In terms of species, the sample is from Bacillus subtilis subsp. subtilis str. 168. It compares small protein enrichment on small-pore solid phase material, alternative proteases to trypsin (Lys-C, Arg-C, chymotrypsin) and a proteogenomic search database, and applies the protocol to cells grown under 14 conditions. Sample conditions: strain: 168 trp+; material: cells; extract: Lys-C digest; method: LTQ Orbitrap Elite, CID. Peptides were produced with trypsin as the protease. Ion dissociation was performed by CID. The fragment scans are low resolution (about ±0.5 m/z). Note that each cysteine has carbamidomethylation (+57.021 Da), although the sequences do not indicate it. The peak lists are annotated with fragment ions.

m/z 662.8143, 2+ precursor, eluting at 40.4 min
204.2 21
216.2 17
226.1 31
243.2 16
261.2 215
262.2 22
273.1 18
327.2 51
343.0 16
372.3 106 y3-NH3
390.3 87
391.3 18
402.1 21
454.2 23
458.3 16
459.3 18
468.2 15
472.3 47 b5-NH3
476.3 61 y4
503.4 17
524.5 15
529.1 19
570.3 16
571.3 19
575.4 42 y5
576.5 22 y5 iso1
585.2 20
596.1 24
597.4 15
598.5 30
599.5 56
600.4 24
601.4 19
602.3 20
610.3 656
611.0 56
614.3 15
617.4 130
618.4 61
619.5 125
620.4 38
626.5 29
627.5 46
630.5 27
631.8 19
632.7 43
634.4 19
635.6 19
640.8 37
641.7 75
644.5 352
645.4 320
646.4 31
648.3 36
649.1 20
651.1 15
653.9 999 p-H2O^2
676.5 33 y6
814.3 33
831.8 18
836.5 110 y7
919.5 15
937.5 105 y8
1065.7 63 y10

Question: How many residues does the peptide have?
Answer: The peptide is 12 residues long.

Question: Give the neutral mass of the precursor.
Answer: 1323.614 Da, from (m/z − 1.00728) × 2.

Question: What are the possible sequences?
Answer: QMGATCTVSIEK
ID confidence: high, 99%

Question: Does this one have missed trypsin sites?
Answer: Missed cleavages: none.

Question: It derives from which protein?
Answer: L-threonine 3-dehydrogenase (tdh, O31776), residues 211 to 222.

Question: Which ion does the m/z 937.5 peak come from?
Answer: Identity of m/z 937.5: y8 - the last 8 residues (TCTVSIEK), charge 1+.